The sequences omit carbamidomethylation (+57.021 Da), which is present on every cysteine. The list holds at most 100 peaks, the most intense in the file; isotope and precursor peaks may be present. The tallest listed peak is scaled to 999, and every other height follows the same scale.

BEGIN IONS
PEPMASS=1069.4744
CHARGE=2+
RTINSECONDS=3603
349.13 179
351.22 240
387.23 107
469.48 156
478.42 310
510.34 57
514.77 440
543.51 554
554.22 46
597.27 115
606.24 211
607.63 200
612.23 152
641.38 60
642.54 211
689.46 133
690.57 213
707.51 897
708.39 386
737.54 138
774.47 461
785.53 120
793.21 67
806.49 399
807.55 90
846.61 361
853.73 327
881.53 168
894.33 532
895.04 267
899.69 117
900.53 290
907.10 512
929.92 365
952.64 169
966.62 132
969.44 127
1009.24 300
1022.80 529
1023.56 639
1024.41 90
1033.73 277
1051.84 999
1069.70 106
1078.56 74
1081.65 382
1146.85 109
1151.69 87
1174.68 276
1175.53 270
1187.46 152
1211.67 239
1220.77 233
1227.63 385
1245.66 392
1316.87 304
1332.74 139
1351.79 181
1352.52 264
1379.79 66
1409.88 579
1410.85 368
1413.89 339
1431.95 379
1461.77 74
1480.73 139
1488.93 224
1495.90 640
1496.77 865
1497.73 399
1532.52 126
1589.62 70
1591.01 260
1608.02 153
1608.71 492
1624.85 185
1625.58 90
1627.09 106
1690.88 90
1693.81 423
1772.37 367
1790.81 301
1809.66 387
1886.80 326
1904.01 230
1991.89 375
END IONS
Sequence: VDNALQSGN[+0.9840]SQ[+0.9840]ESVTEQDSK, unlikely, 35%; VDN[+0.9840]ALQSGNSQ[+0.9840]ESVTEQDSK, unlikely, 20%; VDNALQ[+0.9840]SGNSQ[+0.9840]ESVTEQDSK, unlikely, 10%; VDNALQSGN[+0.9840]SQESVTEQ[+0.9840]DSK, unlikely, 10%
Positional isomers that this scan does not fully resolve.
Observed mass: 2136.934 Da
Ion assignments, taking the likeliest candidate: 707.51 y6, 1022.80 y9, 806.49 y7, 1497.73 y14, 1245.66 b12, 1809.66 y17, 708.39 y6 isotope, 1227.63 b12-H2O, 1431.95 b14, 1991.89 b19, 900.53 b9, 606.24 y5, 349.13 y3, 1480.73 y14-NH3, 1332.74 b13, 689.46 y6-H2O, 969.44 b10-H2O, 785.53 b8, 807.55 y7 isotope, 1625.58 y15, 1151.69 y10, 641.38 b6

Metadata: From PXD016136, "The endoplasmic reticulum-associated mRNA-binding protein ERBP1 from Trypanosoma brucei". Sample conditions: organism: Trypanosoma brucei; material: bloodstream-form cells; extract: tandem affinity purification eluate. Digestion of the proteins employed trypsin. MS2 resolution: low (0.5 m/z tolerance).